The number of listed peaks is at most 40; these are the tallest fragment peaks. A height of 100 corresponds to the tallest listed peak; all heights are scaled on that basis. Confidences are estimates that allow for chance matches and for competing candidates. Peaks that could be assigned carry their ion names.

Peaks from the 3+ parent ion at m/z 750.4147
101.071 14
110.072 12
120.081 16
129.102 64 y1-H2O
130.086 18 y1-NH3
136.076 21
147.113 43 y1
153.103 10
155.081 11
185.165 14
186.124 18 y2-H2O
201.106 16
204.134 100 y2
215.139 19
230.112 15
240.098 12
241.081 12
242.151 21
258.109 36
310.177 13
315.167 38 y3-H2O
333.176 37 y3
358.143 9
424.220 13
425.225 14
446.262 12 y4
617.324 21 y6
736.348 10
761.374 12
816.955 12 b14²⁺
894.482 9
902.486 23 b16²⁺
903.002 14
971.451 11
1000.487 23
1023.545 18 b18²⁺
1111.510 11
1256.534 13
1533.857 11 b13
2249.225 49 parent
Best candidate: RRPRPNVAEVMNIVGNIEGK
Certainty: probable
PTMs: none
Monoisotopic mass: 2248.2223 Da
Precursor mass error: +0.0 ppm
Backbone bonds with an ion: 6 of 19
Protein: Ribose-phosphate pyrophosphokinase (prs, P14193)
Residues: 199-218
Organism: Bacillus subtilis
Neutral mass: 2248.222 Da

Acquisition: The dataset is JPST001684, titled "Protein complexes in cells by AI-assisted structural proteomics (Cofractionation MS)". In terms of species, the sample is from Bacillus subtilis subsp. subtilis str. 168. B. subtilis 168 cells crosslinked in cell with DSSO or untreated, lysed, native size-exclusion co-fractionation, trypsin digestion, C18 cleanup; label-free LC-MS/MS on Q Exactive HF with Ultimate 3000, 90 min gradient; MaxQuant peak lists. Experimental condition: strain: 168. The digestion used trypsin.